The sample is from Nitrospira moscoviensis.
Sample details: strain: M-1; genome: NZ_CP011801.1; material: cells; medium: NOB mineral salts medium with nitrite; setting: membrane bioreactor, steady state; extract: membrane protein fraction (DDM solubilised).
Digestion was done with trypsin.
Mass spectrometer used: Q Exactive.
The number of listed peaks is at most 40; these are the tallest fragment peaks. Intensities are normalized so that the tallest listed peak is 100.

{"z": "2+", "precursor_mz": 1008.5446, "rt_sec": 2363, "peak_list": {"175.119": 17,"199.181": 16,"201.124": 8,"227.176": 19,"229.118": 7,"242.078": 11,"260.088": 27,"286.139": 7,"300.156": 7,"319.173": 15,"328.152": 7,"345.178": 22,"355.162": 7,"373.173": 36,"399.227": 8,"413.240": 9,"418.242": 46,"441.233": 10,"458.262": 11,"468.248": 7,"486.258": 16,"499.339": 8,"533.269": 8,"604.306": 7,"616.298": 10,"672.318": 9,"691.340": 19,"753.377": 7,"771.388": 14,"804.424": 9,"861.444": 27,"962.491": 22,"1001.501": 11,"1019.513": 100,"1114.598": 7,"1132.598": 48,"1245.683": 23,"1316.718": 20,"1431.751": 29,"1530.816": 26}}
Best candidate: GSDLIVDALLGTGLSADVSGR
Assignment confidence: probable
Formula: C85H146N24O32
Bond coverage: 17 of 20
From protein: Bifunctional NAD(P)H-hydrate repair enzyme (nnr, A0A0K2GIS6)
Residues: 125-145
Precursor neutral mass: 2015.075 Da
Assigned peaks:
y1	175.12
int. LI-CO	199.18
int. LS	201.12
int. LI	227.18
int. DL	229.12
b3-H2O	242.08
b3	260.09
int. VDA	286.14
int. DAL	300.16
y3	319.17
a4	345.18
b4-H2O	355.16
b4	373.17
int. IVDA	399.23
int. DALL	413.24
y4	418.24
a5	458.26
b5-H2O	468.25
b5	486.26
y5	533.27
y6	604.31
y7	691.34
b8-H2O	753.38
b8	771.39
y8	804.42
y9	861.44
y10	962.49
y11-H2O	1001.50
y11	1019.51
y12-H2O	1114.60
y12	1132.60
y13	1245.68
y14	1316.72
y15	1431.75
y16	1530.82